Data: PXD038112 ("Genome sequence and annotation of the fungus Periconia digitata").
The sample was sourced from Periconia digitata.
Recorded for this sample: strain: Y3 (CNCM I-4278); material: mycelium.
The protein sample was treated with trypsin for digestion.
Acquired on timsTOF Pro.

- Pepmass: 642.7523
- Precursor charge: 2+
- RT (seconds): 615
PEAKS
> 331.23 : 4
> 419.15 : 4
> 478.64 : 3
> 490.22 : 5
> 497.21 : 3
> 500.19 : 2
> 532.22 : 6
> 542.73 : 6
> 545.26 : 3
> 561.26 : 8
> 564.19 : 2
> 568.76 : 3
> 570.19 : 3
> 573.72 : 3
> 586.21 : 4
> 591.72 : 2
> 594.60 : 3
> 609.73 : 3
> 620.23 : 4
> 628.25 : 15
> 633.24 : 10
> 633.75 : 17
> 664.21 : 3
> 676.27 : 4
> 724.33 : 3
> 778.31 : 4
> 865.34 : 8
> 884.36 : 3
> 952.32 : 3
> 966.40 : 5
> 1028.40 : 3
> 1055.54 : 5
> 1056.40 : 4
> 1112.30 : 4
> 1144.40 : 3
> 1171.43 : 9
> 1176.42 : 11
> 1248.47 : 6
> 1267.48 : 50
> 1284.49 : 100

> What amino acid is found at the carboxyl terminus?
Lysine, i.e. K.

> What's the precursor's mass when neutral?
1283.490 Da, which is the difference m/z − 1.00728 multiplied by 2.

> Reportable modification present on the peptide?
Yep: carbamidomethylation on C5.

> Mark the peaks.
{"parent-H2O++": 633.75, "y11": 1171.43, "y6": 561.26, "y5": 490.22, "y11++": 586.21, "y10": 1056.40, "y7": 724.33, "y8": 884.36, "y9++": 500.19}

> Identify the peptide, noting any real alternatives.
IDGDC(cam)YAGNDGK (firm)

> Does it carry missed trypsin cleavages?
The peptide contains none.

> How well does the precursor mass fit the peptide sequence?
Error -14.6 ppm vs. calculated m/z 642.7617.

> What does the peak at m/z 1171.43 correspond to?
The ion y11 accounts for m/z 1171.43: the last 11 residues (DGDCYAGNDGK), charge 1+.